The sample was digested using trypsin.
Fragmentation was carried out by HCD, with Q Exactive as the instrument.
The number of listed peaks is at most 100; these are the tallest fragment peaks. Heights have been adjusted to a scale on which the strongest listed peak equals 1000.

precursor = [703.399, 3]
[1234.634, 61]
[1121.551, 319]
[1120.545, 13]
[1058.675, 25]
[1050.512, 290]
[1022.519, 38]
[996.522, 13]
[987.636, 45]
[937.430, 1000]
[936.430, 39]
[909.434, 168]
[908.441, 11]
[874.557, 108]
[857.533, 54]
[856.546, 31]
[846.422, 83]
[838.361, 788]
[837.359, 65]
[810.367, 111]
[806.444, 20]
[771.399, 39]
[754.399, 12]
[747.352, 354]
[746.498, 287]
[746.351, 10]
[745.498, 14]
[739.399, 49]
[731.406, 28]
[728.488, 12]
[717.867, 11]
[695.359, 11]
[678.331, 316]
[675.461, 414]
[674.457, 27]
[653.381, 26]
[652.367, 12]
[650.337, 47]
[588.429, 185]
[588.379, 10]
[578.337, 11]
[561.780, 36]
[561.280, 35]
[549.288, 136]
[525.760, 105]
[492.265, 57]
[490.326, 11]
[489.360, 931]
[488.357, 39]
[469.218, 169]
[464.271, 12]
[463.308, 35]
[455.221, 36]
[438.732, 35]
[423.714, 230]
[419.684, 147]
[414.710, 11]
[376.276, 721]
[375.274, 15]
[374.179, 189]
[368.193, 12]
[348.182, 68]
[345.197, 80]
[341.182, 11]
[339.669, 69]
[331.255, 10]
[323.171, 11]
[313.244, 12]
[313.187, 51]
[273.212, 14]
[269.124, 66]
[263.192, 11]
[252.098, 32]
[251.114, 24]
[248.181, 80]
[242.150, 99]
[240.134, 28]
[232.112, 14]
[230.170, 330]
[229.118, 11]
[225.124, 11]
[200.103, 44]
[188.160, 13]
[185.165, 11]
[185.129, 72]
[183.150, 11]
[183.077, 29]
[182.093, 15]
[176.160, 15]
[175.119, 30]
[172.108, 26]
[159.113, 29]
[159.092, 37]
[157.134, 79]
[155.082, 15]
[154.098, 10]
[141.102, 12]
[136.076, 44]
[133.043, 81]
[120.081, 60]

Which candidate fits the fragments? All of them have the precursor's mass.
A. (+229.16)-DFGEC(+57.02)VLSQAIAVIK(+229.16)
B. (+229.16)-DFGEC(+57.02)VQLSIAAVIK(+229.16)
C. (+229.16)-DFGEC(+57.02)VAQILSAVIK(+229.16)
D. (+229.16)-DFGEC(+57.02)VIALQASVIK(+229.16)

D. Number of matched b and y ions: 11 for A, 9 for B, 10 for C and 17 for D.

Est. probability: 99%
Explained peaks:
immonium F	120.081
immonium C(cam)	133.043
int IA-CO	157.134
int QA-CO	172.108
int IA	185.129
int QA	200.103
whole tag	230.170
int LQ	242.150
int ALQ	313.187
b1	345.197
y1	376.276
a2	464.271
y2	489.360
b2	492.265
b3	549.288
y3	588.429
a4	650.337
y4	675.461
b4	678.331
y5-H2O	728.488
y5	746.498
a5	810.367
b5	838.361
y6-H2O	856.546
y6-NH3	857.533
y6	874.557
a6	909.434
b6	937.430
y7	987.636
a7	1022.519
b7	1050.512
y8	1058.675
b8	1121.551
b9	1234.634